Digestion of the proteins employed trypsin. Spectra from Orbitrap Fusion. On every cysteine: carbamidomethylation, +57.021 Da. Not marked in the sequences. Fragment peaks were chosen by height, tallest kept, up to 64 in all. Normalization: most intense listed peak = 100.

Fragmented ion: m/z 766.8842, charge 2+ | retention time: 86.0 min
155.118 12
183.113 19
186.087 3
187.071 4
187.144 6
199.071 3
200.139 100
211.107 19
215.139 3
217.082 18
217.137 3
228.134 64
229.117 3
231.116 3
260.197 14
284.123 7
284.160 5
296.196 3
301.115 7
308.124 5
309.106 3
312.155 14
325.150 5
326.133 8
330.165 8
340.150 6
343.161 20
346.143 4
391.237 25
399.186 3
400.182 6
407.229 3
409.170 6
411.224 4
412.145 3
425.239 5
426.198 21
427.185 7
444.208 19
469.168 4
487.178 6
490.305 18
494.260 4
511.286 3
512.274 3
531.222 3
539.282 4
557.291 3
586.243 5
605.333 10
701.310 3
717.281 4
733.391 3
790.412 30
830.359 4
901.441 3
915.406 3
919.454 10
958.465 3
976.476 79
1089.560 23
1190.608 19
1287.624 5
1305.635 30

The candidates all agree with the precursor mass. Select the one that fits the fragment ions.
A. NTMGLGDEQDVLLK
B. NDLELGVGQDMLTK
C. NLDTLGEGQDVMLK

Candidate C: NLDTLGEGQDVMLK.

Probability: 99%
Peak annotations:
y_2 260.197
y_3 391.237
y_4 490.305
y_5 605.333
y_6 733.391
y_7 790.412
y_8 919.454
y_9 976.476
y_10 1089.560
y_11 1190.608
y_12 1305.635
b_2 228.134
b_3 343.161
b_4 444.208
b_5 557.291
y_8-H2O 901.441
y_9-H2O 958.465
y_12-H2O 1287.624
b_2-NH3 211.107
b_3-H2O 325.150
b_3-NH3 326.133
b_4-H2O 426.198
b_4-NH3 427.185
b_5-H2O 539.282
a_2 200.139
internal GQ 186.087
internal GE 187.071
internal TL-CO 187.144
internal DT-H2O 199.071
internal TL 215.139
internal DT 217.082
internal LD 229.117
internal VM 231.116
internal GQD 301.115
internal LDT-H2O 312.155
internal LDT 330.165
internal DVM 346.143
internal GQDV 400.182